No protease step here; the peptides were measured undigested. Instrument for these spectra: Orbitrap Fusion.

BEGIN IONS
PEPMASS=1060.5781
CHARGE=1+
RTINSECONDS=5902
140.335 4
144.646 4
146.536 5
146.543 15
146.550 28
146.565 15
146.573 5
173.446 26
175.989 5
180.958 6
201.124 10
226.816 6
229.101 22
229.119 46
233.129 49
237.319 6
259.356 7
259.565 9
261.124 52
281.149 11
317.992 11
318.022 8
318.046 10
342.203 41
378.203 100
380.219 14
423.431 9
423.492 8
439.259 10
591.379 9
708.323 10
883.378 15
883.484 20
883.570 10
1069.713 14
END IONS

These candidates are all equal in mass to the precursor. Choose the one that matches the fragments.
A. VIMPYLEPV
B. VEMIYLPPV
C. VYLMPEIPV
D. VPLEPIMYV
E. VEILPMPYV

VEILPMPYV, labeled E.

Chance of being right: 90%
Peak identities:
* 281.149 = y2
* 378.203 = y3
* 229.119 = b2
* 342.203 = b3
* 201.124 = a2